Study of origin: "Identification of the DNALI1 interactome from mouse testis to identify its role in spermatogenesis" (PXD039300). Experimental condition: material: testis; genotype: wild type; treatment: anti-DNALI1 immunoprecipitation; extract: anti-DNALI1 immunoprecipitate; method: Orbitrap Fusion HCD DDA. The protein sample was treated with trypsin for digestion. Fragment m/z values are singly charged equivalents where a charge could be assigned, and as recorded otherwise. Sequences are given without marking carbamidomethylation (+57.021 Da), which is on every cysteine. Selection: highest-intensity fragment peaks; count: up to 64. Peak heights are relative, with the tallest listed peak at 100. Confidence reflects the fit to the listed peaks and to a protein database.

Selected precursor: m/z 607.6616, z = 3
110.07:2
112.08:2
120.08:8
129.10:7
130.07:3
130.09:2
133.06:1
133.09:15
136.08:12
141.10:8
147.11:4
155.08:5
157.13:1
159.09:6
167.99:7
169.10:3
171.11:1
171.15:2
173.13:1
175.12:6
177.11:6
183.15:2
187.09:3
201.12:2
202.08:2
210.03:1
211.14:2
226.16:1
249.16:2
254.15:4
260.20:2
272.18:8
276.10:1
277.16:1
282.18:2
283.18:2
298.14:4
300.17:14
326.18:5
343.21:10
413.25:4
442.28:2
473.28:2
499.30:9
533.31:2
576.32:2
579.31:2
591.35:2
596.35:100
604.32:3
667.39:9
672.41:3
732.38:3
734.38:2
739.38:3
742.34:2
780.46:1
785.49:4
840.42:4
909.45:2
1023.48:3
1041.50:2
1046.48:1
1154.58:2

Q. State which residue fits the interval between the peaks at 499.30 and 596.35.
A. Observed 97.05, residue mass 97.05, matched to proline (P).

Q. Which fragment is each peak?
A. 175.12 y(1)+ +R; 343.21 y(3)+ +PA; 442.28 y(4)+ +V; 499.30 y(5)+ +G; 596.35 y(6)+ +P; 667.39 y(7)+ +A; 780.46 y(8)+ +L; 300.17 b(2)+ +LW; 413.25 b(3)+ +I; 576.32 b(4)+ +Y; 739.38 b(5)+ +Y; 840.42 b(6)+ +T; 1041.50 b(8)+ +SN; 1154.58 b(9)+ +L; 326.18 y(3)-NH3+; 909.45 b(7)-H2O+; 1023.48 b(8)-H2O+; 272.18 a(2)+; 141.10 int(AP-CO); 155.08 int(PG); 169.10 int(AP); 202.08 int(SN); 249.16 int(IY-CO); 254.15 int(PGV); 277.16 int(IY); 282.18 int(LAP); 136.08 imm Y; 159.09 imm W

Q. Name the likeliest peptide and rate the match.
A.
* LWIYYTSNLAPGVPAR: 99%